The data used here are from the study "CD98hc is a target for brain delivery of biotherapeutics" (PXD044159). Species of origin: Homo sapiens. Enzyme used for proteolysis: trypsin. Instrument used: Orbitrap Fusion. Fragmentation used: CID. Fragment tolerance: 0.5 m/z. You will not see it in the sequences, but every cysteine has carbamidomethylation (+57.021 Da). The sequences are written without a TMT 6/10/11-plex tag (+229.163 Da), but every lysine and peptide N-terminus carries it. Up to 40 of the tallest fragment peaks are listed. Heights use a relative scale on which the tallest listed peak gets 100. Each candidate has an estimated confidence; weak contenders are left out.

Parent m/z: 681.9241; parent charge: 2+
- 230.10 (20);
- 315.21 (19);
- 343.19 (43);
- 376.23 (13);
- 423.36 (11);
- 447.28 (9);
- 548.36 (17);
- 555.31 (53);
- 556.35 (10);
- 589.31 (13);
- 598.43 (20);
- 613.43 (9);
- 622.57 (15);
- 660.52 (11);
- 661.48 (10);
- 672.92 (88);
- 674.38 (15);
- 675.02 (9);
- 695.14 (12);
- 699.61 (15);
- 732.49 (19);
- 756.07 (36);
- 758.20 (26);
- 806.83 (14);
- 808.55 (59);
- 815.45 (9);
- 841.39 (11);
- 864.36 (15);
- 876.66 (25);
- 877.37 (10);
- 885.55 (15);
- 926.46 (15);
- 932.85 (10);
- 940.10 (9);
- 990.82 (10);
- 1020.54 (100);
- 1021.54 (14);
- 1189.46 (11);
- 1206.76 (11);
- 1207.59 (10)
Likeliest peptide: LPDFLTAK [0.99]
PTMs: only the fixed ones; Elemental formula: C59[13C]8H109N11[15N]2O16; Theoretical neutral mass: 1361.8324 Da; Error: +0.9 ppm; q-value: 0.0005; From protein: Apoptosis inhibitor 5 (API5, Q9BZZ5); Position in protein: 357-364; Organism: Homo sapiens; Residues the ladder does not order: P2-D3, F4-L5
Annotation:
* 1020.54 = y(7)+
* 672.92 = precursor-H2O++
* 808.55 = y(5)+
* 555.31 = b(3)+
* 343.19 = b(1)+
* 315.21 = a(1)+
* 548.36 = y(3)+
* 674.38 = a(4)+
* 1021.54 = y(7)+ M+1
* 376.23 = y(1)+
* 556.35 = b(3)+ M+1
* 447.28 = y(2)+
* 815.45 = b(5)+